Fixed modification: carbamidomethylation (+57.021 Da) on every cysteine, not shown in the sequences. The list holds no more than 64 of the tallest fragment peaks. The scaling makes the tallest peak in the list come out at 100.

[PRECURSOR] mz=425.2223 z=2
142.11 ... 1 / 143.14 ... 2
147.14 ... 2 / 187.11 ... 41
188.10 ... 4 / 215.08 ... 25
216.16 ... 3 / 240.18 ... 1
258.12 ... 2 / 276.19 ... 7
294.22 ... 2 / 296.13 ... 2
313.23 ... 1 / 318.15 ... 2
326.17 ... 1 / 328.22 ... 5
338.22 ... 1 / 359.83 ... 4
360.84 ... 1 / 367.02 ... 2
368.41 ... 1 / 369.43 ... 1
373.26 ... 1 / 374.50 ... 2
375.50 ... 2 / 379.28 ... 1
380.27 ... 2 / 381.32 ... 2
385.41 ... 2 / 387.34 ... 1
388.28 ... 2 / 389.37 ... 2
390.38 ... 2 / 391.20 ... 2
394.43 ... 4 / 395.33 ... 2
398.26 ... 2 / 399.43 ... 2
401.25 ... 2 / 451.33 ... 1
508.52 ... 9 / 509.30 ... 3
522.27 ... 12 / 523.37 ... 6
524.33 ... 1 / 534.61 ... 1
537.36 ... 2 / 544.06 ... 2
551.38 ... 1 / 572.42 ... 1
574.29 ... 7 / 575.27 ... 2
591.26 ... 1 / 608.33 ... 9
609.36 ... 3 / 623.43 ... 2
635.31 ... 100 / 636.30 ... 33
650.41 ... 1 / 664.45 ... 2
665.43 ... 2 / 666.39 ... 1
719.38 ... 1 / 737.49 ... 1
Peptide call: TIIMDEK (almost certain)
Calculated monoisotopic mass: 848.4314 Da
Measured neutral mass: 848.430 Da
Residues whose order the peaks leave open: T1-I2, M4-D5, E6-K7
Ion assignments:
m/z 276.19: y2
m/z 522.27: y4
m/z 635.31: y5
m/z 215.08: b2
m/z 328.22: b3
m/z 574.29: b5
m/z 258.12: y2-H2O
m/z 187.11: a2
m/z 575.27: b5 isotope
m/z 636.30: y5 isotope

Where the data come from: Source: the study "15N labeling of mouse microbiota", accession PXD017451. Peptides were produced with trypsin as the protease. Instrument: LTQ Orbitrap Elite, CID. Low-resolution MS/MS; allow 0.5 m/z on fragment masses.